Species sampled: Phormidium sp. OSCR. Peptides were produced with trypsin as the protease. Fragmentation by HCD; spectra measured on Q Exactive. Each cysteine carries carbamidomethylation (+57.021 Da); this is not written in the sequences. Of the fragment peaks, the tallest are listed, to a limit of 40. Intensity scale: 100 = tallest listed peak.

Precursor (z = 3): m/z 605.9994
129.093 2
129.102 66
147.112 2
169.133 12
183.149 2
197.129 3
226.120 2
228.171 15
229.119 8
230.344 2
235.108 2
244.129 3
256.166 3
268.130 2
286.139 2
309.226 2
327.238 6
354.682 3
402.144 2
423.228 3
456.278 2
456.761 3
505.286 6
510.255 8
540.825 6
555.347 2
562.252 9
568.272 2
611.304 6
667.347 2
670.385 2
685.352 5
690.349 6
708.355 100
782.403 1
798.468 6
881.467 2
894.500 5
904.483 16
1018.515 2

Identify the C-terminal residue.
Lysine [K].

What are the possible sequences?
VKVEVDKNPVPTSFEK (high, 99%)

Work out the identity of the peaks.
129.10: y1-H2O; 147.11: y1; 169.13: internal PV-CO; 197.13: internal PV; 228.17: b2; 229.12: internal VE; 235.11: internal SF; 244.13: internal DK; 268.13: internal PTS-H2O; 286.14: internal PTS; 309.23: b3-H2O; 327.24: b3; 354.68: y6++; 423.23: y3; 456.28: b4; 456.76: b8++; 505.29: b9++; 510.26: y4; 555.35: b5; 562.25: internal PTSFE; 611.30: y5; 670.39: b6; 690.35: y6-H2O; 708.36: y6; 798.47: b7; 894.50: b8-H2O; 904.48: y8; 1018.52: y9

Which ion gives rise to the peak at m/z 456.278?
It is b4 at m/z 456.278: the first 4 residues (VKVE), charge 1+.

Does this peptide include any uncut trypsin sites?
2 missed, following K2 and K7.

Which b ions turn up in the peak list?
b2, b3, b4, b5, b6, b7, b8 and b9.

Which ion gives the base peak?
m/z 708.355 is labelled y6, which refers to the last 6 residues (PTSFEK), charge 1+.